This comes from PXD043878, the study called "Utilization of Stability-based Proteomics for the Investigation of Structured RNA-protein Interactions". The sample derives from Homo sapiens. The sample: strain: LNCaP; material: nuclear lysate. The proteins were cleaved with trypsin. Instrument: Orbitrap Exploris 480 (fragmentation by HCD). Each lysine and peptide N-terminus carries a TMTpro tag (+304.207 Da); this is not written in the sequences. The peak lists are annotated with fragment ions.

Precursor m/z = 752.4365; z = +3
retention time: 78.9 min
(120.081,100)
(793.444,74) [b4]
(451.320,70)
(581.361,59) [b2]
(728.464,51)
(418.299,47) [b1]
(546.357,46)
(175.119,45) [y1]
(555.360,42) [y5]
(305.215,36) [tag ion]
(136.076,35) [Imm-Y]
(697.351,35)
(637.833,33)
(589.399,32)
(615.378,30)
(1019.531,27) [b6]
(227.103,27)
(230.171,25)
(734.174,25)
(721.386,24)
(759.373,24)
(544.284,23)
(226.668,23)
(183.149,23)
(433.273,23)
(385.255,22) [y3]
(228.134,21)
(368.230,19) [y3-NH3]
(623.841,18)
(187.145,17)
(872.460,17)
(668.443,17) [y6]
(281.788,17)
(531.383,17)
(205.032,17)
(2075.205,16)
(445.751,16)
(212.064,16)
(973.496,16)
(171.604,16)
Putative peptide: IYPDPELEVQVLGLPIR
Probability correct: 0.99
PTMs: only the fixed ones; Molecular formula: C99[13C]7H172N22[15N]2O29; Calculated mass: 2254.2898 Da; Intensity explained: 34%; Bond coverage: 8 of 16; From protein: TNF receptor-associated factor 4 (TRAF4, Q9BUZ4); Position in protein: 66-82; Measured neutral mass: 2254.288 Da; Order taken from the database: P3-D4, P5-E6, L7-V11, G13-L14, P15-I16